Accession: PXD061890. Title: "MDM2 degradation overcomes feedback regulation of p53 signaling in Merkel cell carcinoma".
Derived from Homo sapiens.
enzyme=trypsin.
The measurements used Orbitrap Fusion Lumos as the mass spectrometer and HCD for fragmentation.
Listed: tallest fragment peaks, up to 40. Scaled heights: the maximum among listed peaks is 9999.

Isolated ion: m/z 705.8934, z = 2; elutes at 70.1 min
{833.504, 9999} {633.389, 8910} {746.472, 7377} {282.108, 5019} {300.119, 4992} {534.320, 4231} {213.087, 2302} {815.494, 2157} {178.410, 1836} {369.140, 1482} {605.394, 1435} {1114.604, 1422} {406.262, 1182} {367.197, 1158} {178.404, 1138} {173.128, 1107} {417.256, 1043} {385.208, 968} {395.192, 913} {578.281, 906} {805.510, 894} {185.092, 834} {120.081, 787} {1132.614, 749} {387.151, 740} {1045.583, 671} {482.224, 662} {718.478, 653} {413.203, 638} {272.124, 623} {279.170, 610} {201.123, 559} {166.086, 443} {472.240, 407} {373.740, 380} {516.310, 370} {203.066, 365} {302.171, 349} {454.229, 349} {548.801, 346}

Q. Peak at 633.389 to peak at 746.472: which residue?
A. Taking the difference yields 113.083, in agreement with leucine or isoleucine (L/I), residue mass 113.084.

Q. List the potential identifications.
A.
  (tmtpro)-TQVLSPDSLF	99%

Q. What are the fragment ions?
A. y1 (166.09), y2 (279.17), y5 (578.28), b1 (406.26), b2 (534.32), b3 (633.39), b4 (746.47), b5 (833.50), b7 (1045.58), b8 (1132.61), b2-18 (516.31), b5-18 (815.49), b8-18 (1114.60), a3 (605.39), a4 (718.48), a5 (805.51), int. LS-28 (173.13), int. SP (185.09), int. LS (201.12), int. DS (203.07), int. PD (213.09), int. SPD-18 (282.11), int. SPD (300.12), int. SPDS (387.15), int. LSPD (413.20), immonium F (120.08)

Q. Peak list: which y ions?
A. y1, y2 and y5.

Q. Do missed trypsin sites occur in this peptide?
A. None present.

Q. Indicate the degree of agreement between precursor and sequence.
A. Taking 705.8936 as the calculated m/z, the error equals -0.3 ppm.

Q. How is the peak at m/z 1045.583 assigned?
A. m/z 1045.583 is due to b7, that is, the first 7 residues (TQVLSPD), charge 1+.